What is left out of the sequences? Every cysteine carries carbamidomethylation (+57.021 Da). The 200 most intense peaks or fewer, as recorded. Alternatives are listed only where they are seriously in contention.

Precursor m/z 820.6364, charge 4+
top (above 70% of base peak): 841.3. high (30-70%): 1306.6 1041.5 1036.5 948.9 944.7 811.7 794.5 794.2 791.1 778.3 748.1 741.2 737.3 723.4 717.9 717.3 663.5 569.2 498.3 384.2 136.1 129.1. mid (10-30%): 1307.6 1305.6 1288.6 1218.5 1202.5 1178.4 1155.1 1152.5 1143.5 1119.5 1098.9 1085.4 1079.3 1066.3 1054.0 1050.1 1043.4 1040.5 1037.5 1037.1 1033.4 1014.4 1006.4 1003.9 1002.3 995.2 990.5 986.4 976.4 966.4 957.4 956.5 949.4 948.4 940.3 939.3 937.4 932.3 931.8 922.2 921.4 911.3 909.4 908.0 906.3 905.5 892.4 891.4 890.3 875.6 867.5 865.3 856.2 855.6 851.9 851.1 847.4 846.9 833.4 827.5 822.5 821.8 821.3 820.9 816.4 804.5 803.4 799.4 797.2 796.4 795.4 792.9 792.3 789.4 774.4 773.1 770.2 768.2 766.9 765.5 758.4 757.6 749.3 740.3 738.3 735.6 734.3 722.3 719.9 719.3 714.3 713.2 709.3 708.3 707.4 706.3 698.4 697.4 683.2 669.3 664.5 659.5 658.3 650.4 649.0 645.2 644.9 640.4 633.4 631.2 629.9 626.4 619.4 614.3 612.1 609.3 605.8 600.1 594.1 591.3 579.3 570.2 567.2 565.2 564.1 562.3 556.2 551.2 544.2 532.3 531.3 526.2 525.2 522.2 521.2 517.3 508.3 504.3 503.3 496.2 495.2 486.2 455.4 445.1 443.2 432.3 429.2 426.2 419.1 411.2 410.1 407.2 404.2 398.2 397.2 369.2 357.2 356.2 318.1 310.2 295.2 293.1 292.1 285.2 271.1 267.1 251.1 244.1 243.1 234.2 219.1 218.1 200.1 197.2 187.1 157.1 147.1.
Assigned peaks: y7 at 737.3, a2 or y1-H2O at 129.1, y14²⁺ at 717.3, y8 at 794.5, Imm-Y at 136.1, y4 at 498.3, y20²⁺ at 1041.5, y5 at 569.2, y10 at 1036.5, y18²⁺ at 948.9, b5 at 384.2, y13 at 1305.6, y3 at 397.2, y7 isotope at 738.3, y6 at 640.4, y8 isotope at 795.4, y1 at 147.1, b6 at 531.3, y16²⁺ at 855.6, y2 at 234.2, b2 at 157.1, b9 at 956.5, b4 at 271.1
Proposed peptides:
1. GVGGIFFDYQDGQGELYKGPDNQGPAATYSK 0.98
Mods: none; Elemental formula: C147H211N37O49; Precursor mass error: +0.3 ppm; Matched intensity: 17%; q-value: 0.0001; Organism: Trichodesmium erythraeum; Measured neutral mass: 3278.516 Da

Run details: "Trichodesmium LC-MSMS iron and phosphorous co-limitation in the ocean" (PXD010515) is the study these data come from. Origin (species): Trichodesmium erythraeum IMS101. Recorded for this sample: strain: IMS101. Proteins were cut into peptides with trypsin. Instrument of acquisition: Orbitrap Fusion. Fragment tolerance: 0.5 m/z.